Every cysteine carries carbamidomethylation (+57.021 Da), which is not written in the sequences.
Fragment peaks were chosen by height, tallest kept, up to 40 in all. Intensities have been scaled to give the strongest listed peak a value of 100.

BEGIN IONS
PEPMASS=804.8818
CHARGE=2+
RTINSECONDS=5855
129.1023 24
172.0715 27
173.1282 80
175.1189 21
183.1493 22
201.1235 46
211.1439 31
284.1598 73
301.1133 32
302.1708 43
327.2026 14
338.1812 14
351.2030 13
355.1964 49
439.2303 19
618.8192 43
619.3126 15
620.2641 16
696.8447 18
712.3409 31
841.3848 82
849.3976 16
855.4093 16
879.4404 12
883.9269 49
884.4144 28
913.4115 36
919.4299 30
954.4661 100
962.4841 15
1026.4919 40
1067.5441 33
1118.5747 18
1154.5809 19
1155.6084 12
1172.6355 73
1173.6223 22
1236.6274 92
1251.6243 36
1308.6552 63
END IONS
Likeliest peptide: NGEGPSLIECITYR [90%]
Mods: only the fixed ones
Formula: C68H109N19O24S
Calculated mass: 1607.7614 Da
Precursor mass error: -7.6 ppm
Intensity explained: 37%
Backbone bonds with an ion: 11 of 13
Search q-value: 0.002
Order taken from the database: N1-G2, C10-I11
Peak labels:
- 175.12: y1
- 338.18: y2
- 439.23: y3
- 712.34: y5
- 841.38: y6
- 954.47: y7
- 1067.54: y8
- 1154.58: y9
- 1251.62: y10
- 1308.66: y11
- 172.07: b2
- 301.11: b3
- 355.20: internal GPSL

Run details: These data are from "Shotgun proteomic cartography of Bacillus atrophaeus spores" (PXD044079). The sample was taken from Bacillus atrophaeus ATCC 9372. Proteins were proteolysed with trypsin. Tandem mass spectra were obtained on Q Exactive HF.